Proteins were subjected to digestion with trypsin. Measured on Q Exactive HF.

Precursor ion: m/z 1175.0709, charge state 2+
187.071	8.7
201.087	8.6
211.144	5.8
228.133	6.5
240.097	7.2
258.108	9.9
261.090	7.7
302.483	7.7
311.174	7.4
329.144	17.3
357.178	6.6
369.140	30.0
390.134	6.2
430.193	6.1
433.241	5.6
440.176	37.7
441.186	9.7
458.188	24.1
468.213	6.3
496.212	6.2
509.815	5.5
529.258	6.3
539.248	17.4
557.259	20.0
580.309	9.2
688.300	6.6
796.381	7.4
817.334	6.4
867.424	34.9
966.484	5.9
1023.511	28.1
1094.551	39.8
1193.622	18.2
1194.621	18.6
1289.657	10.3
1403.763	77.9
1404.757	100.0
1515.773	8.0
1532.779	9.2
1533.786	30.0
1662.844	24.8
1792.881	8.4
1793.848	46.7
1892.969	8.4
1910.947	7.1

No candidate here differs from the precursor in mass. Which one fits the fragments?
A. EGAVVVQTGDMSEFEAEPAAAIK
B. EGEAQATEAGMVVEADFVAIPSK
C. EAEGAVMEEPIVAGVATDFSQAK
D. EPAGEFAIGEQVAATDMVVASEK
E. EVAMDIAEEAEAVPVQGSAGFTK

Candidate C. Series b and y, matched ions: 3 for A, 3 for B, 16 for C, 0 for D and 0 for E.

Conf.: 98%
Identified fragments: 187.07 is int. EG, 201.09 is b2, 211.14 is int. PI, 228.13 is int. GAV, 240.10 is int. AEG-H2O, 258.11 is int. AEG, 261.09 is int. ME, 329.14 is int. AEGA, 357.18 is int. EGAV, 369.14 is b4-H2O, 390.13 is int. MEE, 430.19 is a5, 433.24 is y4, 440.18 is b5-H2O, 458.19 is b5, 539.25 is b6-H2O, 557.26 is b6, 580.31 is y5, 688.30 is b7, 796.38 is y7, 817.33 is b8, 867.42 is y8, 966.48 is y9, 1023.51 is y10, 1094.55 is y11, 1193.62 is y12, 1194.62 is y12+i, 1289.66 is y13-NH3, 1403.76 is y14, 1404.76 is y14+i, 1515.77 is y15-NH3, 1532.78 is y15, 1792.88 is y17